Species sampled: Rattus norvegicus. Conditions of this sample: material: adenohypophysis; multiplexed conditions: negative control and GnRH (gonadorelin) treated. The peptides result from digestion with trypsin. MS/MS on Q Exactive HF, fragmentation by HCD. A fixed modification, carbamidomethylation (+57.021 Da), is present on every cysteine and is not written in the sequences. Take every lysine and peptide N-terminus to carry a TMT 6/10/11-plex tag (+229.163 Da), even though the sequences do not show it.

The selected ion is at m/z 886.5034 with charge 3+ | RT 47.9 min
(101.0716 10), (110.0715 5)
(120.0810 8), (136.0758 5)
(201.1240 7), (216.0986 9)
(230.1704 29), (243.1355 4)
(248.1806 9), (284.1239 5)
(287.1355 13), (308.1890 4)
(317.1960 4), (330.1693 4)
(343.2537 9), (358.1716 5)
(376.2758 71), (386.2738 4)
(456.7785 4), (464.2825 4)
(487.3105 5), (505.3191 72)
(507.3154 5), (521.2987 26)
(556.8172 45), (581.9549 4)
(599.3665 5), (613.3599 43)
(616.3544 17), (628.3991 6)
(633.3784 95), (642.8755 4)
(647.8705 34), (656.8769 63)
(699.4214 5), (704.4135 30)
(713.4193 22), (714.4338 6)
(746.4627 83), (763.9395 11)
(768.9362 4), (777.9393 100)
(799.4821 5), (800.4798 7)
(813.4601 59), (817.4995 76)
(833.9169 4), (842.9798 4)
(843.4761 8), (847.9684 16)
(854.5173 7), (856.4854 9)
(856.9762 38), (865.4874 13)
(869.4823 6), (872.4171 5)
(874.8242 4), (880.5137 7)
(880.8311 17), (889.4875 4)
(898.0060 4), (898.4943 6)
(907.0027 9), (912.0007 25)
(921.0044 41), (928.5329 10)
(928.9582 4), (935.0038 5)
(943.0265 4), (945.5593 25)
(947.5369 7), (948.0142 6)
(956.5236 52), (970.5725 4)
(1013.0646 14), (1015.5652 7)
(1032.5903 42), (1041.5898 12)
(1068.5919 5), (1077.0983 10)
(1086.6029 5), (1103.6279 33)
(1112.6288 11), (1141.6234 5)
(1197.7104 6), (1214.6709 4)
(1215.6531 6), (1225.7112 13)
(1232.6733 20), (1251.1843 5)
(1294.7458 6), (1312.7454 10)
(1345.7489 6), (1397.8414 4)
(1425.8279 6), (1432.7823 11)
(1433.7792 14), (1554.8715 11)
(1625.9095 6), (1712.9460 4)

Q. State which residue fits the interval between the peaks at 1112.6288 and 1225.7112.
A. Gap: 113.0824 | Match: leucine or isoleucine (L/I) | Residue mass: 113.0841

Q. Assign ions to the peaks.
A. 376.2758: y1 +K, 505.3191: y2 +E, 633.3784: y3 +Q, 317.1960: y3²⁺, 746.4627: y4 +L, 817.4995: y5 +A, 945.5593: y6 +Q, 1032.5903: y7 +S, 1103.6279: y8 +A, 1232.6733: y9 +E, 1345.7489: y10 +L, 1432.7823: y11 +S, 386.2738: b1 +R, 628.3991: b3 +LE, 456.7785: b6²⁺ +GQV, 1041.5898: b7 +E, 521.2987: b7²⁺, 1112.6288: b8 +A, 556.8172: b8²⁺, 1225.7112: b9 +L, 613.3599: b9²⁺, 1312.7454: b10 +S, 656.8769: b10²⁺, 1425.8279: b11 +L, 713.4193: b11²⁺, 1554.8715: b12 +E, 777.9393: b12²⁺, 1625.9095: b13 +A, 813.4601: b13²⁺, 1712.9460: b14 +S, 856.9762: b14²⁺, 921.0044: b15²⁺ +Q, 956.5236: b16²⁺ +A, 1013.0646: b17²⁺ +L, 1077.0983: b18²⁺ +Q, 1141.6234: b19²⁺ +E, 487.3105: y2-H2O, 616.3544: y3-NH3, 308.1890: y3-H2O²⁺, 799.4821: y5-H2O, 800.4798: y5-NH3, 928.5329: y6-NH3, 464.2825: y6-H2O²⁺, 1086.6029: y8-NH3, 1214.6709: y9-H2O, 1215.6531: y9-NH3, 1294.7458: b10-H2O, 647.8705: b10-H2O²⁺, 704.4135: b11-H2O²⁺, 768.9362: b12-H2O²⁺, 847.9684: b14-H2O²⁺, 912.0007: b15-H2O²⁺, 948.0142: b16-NH3²⁺, 1197.7104: a9, 1397.8414: a11, 880.8311: parent-NH3³⁺, 201.1240: int LS, 216.0986: int SQ, 243.1355: int LE, 287.1355: int ASQ, 330.1693: int SLE, 358.1716: int ASQA, 101.0716: immonium Q, 230.1704: intact tag, 1433.7792: y11+i

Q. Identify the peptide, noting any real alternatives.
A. RLEGQVEALSLEASQALQEK (prob. 0.99)

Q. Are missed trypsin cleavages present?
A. Cleavage did not occur after R1; the total is 1.